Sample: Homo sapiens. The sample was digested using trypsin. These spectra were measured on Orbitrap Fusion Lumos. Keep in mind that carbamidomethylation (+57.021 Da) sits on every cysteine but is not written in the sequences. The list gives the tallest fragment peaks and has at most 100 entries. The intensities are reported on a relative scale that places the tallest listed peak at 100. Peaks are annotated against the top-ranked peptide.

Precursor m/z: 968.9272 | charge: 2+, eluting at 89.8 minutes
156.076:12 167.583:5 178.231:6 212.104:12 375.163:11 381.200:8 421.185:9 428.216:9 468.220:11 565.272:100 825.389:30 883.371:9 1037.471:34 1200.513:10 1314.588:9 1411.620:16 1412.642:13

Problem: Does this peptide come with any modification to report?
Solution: No, none.

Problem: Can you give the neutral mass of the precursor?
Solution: By the relation M = (m/z − 1.00728) × 2, M is 1935.840 Da.

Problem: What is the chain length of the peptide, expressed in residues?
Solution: The peptide has 17 residues.

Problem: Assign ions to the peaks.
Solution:
- y1+, 156.08
- int(PN), 212.10
- int(PNY), 375.16
- b4-H2O+, 421.19
- y4+, 468.22
- y5+, 565.27
- y7+, 825.39
- b8-NH3+, 883.37
- y9+, 1037.47
- y10+, 1200.51
- y11+, 1314.59
- y12+, 1411.62

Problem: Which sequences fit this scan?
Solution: GFFSSPNYPDPYPPNTH (confidence 0.99)

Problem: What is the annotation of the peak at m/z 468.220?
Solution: mz=468.220; ion=y4+; description=the last 4 residues (PNTH), charge 1+

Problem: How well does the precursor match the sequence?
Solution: m/z (calc) = 968.9287; error = -1.5 ppm.

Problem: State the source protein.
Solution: Membrane frizzled-related protein (MFRP, Q9BY79), residues 153 to 169.

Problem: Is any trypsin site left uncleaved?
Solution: No missed sites.